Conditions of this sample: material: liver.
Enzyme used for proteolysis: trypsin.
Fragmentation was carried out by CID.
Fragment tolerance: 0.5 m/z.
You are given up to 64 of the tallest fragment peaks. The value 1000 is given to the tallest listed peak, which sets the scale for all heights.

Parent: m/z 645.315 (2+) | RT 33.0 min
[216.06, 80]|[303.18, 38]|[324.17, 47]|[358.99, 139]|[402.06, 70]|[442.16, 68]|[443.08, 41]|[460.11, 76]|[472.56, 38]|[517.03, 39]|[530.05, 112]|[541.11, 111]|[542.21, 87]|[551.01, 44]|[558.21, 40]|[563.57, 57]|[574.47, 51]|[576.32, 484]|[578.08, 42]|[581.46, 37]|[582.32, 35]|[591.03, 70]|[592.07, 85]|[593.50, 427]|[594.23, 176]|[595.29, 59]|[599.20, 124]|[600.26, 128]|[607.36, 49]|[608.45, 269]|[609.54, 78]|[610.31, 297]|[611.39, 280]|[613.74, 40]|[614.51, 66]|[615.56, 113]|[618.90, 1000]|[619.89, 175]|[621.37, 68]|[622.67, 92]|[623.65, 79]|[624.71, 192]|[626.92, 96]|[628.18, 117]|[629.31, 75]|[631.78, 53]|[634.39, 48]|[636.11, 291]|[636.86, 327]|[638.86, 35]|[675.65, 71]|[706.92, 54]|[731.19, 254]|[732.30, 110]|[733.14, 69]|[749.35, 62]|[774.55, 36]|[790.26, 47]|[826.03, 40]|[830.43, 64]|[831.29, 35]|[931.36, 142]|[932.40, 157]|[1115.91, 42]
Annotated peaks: 303.18 -> y2, 402.06 -> y3, 530.05 -> y4, 731.19 -> y6, 830.43 -> y7, 931.36 -> y8, 358.99 -> b2, 460.11 -> b3, 442.16 -> b3-H2O, 541.11 -> b4-H2O, 628.18 -> b5-H2O, 216.06 -> a1, 636.11 -> prec-H2O 2+, 732.30 -> y6 13C, 831.29 -> y7 13C
Assignment: [Carbamidomethyl]-WDTVSNQVQR - 70%